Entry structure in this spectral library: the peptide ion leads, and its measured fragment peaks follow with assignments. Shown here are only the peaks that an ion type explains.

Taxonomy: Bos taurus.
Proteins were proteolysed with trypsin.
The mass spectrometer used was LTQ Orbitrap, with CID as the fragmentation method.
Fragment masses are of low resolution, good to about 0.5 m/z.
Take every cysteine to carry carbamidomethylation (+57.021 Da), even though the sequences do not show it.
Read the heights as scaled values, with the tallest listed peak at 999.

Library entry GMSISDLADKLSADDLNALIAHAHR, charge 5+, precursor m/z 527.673
352.83 546 y6^2 or b7^2
383.12 226 y3
444.84 608 y8^2
458.05 316 b5-H2O
590.92 522 b6 or y5
673.47 246 y12^2
682.10 650 y19^3
702.69 162 b14^2
704.38 316 y6 or b7
749.60 999 y21^3
760.43 183 b15^2
Conf.: high, 99%

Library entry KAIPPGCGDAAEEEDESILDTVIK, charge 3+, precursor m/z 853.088
313.48 333 b3
575.35 440 y5
576.52 173 y5+i
648.98 657 b13^2
688.45 808 y6
878.79 264 b17^2
888.45 344 y8
935.70 645 b18^2
949.56 191 b10-H2O
992.28 999 b19^2
997.80 541 y18^2
1049.81 252 b20^2
1100.36 357 b21^2
1123.34 908 y21^2
1149.83 433 b22^2
1179.81 184 y22^2
1206.01 335 b23^2
Conf.: high, 99%

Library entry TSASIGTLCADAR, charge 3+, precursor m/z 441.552
175.18 49 y1
189.07 89 b2
229.09 35 y2-NH3
242.09 36 b3-H2O
246.13 691 y2
296.67 254 y5^2
347.12 59 b4
353.17 100 y6^2
357.20 335 b8-H2O^2
361.17 239 y3
472.69 103 b10-H2O^2
481.68 38 b10^2
499.26 59 b6-H2O
530.23 231 b11-H2O^2
558.87 482 y11-H2O^2
567.82 37 y11^2
592.28 999 y5
618.24 92 b7
731.28 41 b8
Conf.: high, 99%

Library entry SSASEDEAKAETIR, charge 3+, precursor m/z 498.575
394.86 93 y7^2
516.95 106 y9^2
518.31 23 y4
581.66 168 y10^2
589.40 85 y5
590.53 33 y5+i
624.83 542 y11^2
660.41 999 y12^2 or b13^2
Conf.: high, 99%